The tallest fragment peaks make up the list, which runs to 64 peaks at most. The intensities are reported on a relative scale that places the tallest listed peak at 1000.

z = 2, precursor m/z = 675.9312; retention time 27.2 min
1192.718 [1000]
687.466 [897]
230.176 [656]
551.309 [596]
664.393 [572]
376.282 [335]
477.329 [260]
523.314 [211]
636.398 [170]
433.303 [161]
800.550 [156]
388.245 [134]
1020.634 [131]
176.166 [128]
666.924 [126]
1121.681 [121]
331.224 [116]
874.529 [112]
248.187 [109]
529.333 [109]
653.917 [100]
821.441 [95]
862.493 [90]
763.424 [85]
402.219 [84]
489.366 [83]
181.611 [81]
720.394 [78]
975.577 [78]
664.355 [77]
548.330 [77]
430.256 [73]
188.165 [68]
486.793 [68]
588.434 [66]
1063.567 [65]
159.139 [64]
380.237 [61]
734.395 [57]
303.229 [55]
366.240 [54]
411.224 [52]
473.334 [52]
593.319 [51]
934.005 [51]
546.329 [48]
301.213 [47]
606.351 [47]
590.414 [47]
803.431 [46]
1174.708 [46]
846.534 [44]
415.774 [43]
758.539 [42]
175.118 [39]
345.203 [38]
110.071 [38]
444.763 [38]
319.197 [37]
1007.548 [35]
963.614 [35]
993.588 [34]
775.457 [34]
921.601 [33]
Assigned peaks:
* 376.282 = y1
* 477.329 = y2
* 590.414 = y3
* 687.466 = y4
* 800.550 = y5
* 963.614 = y6
* 1020.634 = y7
* 331.224 = b1
* 388.245 = b2
* 551.309 = b3
* 664.393 = b4
* 874.529 = b6
* 975.577 = b7
* 303.229 = a1
* 523.314 = a3
* 636.398 = a4
* 846.534 = a6
* 666.924 = p-H2O^2+
Proposed sequence: (+229.16)-TGYLPITK(+229.16) (near certain)
Elemental formula: C58[13C]8H109N11[15N]2O16
Monoisotopic mass: 1349.8324 Da
Precursor mass error: +11.4 ppm
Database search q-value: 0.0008
Protein match: sn-glycerol-3-phosphate-binding periplasmic protein UgpB (ugpB, P0AG81)
Location: 344-351
Precursor neutral mass: 1349.848 Da
Order taken from the database: none
Probably co-isolated: (+229.16)-FTGANTLEVEGENGK(+229.16), charge 3, m/z 675.36; its peaks: y2 433.303, b4 606.351, b5 720.394, b6 821.441, b8 1063.567

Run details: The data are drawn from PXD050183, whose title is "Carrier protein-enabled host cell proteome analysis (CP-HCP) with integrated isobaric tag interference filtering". The sample originates from Escherichia coli. Conditions of this sample: strain: DH5-alpha; material: cell lysate digest; medium: LB broth. The peptides come from proteins digested with trypsin. Acquired on Orbitrap Fusion with HCD.